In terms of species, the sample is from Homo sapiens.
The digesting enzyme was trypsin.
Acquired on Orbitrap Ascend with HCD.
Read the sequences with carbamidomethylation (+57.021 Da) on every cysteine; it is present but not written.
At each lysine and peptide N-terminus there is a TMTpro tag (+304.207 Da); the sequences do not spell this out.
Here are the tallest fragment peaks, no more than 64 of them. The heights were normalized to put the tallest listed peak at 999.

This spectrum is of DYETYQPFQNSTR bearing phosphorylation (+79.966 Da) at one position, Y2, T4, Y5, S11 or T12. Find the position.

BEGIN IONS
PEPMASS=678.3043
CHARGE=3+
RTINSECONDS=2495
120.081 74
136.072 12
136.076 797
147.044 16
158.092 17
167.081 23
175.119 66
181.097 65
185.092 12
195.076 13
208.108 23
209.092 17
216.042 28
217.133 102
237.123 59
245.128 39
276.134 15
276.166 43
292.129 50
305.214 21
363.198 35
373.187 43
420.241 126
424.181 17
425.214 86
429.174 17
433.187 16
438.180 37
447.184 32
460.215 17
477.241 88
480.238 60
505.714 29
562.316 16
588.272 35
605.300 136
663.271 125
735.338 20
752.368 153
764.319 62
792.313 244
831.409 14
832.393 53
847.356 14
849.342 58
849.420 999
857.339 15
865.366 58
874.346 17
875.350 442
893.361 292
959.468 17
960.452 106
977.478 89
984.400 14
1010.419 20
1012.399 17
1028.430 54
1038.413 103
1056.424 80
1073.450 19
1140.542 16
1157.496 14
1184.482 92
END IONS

Modified at Y2: DY[Phospho]ETYQPFQNSTR. Evidence: b2 at 663.271 and b3 at 792.313. Fits Y2. Does not fit T4. b2 at 663.271, b3 at 792.313 and b4 at 893.361 can be explained by Y2 but not by Y5. There is a fit between b3 at 792.313, y7 at 849.420 and b4 at 893.361 and Y2, and none between b3 at 792.313, y7 at 849.420 and b4 at 893.361 and S11.

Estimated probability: 99%
Matched peaks: 120.08 [imm(F)] | 136.08 [imm(Y)] | 158.09 [y1-NH3] | 175.12 [y1] | 216.04 [imm(Y(ph))] | 217.13 [int PF-CO] | 245.13 [int PF] | 276.13 [int FQ] | 276.17 [y2] | 292.13 [int YQ] | 305.21 [tag ion] | 363.20 [y3] | 373.19 [int QPF] | 420.24 [b1] | 425.21 [y7++] | 460.22 [y4-NH3] | 477.24 [y4] | 480.24 [y8-H2O++] | 588.27 [y5-NH3] | 605.30 [y5] | 663.27 [b2] | 735.34 [y6-NH3] | 752.37 [y6] | 764.32 [a3] | 792.31 [b3] | 831.41 [y7-H2O] | 832.39 [y7-NH3] | 849.42 [y7] | 865.37 [a4] | 875.35 [b4-H2O] | 893.36 [b4] | 959.47 [y8-H2O] | 960.45 [y8-NH3] | 977.48 [y8] | 1028.43 [a5] | 1038.41 [b5-H2O] | 1056.42 [b5] | 1140.54 [y9] | 1184.48 [b6]